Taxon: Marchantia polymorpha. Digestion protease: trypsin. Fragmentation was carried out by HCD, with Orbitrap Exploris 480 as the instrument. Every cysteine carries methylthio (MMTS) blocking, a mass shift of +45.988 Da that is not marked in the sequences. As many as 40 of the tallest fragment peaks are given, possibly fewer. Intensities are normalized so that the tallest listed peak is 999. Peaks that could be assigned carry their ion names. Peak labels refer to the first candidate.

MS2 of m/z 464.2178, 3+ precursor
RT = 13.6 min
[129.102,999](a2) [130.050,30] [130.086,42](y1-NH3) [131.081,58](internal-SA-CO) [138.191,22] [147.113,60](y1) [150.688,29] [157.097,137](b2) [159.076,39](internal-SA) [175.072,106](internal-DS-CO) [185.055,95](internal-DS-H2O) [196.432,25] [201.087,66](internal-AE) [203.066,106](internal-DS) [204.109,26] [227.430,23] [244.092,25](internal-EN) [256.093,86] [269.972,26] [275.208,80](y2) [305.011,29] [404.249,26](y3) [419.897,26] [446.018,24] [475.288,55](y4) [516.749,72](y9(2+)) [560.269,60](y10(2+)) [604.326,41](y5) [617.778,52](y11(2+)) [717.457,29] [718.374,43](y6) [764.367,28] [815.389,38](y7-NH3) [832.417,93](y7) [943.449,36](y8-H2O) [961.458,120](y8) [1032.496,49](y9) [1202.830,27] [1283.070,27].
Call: GVDSAENNEAEKK
ID confidence: very strong
Could also be: none in contention
Modifications: none
Elemental formula: C55H91N17O25
Theoretical neutral mass: 1389.6372 Da
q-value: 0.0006
Protein match: Uncharacterized protein (AXG93_3661s1240, A0A176VJH5)
Protein positions: 64-76
Organism: Marchantia polymorpha